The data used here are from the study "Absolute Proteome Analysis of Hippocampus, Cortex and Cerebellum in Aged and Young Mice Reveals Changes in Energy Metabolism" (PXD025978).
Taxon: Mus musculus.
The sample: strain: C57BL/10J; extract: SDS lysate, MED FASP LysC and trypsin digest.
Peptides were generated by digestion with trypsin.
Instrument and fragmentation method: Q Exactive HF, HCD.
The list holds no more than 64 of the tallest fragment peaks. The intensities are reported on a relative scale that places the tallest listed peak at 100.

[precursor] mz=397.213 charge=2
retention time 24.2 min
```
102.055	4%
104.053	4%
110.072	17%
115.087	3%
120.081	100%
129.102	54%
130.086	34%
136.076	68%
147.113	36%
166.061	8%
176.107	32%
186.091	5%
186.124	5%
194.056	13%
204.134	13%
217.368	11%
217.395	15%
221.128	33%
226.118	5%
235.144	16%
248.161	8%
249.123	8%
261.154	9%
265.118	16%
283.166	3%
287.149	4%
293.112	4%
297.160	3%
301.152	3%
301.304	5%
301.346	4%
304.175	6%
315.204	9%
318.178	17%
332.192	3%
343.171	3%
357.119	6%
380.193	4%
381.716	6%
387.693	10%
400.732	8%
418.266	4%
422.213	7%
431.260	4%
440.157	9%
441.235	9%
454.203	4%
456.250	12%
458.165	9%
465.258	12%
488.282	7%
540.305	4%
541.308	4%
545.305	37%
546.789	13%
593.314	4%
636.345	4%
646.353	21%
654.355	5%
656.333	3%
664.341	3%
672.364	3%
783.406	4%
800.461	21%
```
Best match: FTGGIGNK
ID confidence: 0.99
PTMs: none
Molecular formula: C35H56N10O11
Calculated mass: 792.4130 Da
Explained intensity: 44%
Bonds covered: 7 of 7
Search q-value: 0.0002
Protein: Glutamate decarboxylase 2 (Gad2, P48320)
Precursor neutral mass: 792.411 Da
Peak labels: 120.081 [immonium F]; 129.102 [y1-H2O]; 130.086 [y1-NH3]; 147.113 [y1]; 221.128 [a2]; 249.123 [b2]; 261.154 [y2]; 301.152 [y3-NH3]; 318.178 [y3]; 431.260 [y4]; 488.282 [y5]; 545.305 [y6]; 646.353 [y7]